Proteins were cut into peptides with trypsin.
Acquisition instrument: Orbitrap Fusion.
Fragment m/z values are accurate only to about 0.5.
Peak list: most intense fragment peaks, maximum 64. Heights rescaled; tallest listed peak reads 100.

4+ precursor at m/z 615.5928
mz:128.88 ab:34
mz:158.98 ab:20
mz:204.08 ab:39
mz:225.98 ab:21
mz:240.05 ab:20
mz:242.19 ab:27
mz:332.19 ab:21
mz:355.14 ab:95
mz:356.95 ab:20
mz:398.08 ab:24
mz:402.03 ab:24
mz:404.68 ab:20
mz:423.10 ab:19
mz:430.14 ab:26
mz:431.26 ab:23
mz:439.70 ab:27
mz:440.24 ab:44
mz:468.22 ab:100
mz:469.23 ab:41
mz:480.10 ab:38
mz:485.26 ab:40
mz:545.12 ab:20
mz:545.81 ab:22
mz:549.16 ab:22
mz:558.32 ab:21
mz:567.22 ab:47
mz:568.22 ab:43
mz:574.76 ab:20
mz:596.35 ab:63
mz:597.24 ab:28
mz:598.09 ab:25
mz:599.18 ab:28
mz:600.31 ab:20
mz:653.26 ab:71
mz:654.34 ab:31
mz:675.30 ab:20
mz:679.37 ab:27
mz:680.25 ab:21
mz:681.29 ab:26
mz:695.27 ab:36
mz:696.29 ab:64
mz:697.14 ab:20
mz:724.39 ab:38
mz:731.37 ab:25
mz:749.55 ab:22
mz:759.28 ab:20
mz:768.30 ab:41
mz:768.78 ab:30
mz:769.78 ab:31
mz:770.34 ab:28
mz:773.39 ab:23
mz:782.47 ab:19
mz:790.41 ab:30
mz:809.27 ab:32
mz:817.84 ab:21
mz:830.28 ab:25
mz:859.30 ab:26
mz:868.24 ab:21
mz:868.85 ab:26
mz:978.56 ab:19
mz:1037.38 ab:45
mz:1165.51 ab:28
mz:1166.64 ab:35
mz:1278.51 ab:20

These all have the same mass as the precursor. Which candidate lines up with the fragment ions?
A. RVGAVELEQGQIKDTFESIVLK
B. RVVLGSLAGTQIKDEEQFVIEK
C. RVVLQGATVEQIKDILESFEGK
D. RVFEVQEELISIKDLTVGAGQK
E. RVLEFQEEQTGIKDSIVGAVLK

C.

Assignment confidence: 0.99
Ion assignments: 468.22 is b4; 355.14 is b3; 653.26 is b6; 696.29 is y6; 596.35 is b5; 567.22 is y5; 1037.38 is y9; 440.24 is a4; 469.23 is b4 isotope; 768.30 is y13++; 204.08 is y2; 724.39 is b7; 480.10 is y4; 809.27 is y7; 654.34 is b6 isotope; 769.78 is b14++; 1165.51 is y10; 597.24 is b5 isotope; 868.85 is y15++; 549.16 is y5-H2O; 545.81 is y14+++; 817.84 is y14++; 759.28 is y13-H2O++; 697.14 is y6 isotope; 1278.51 is y11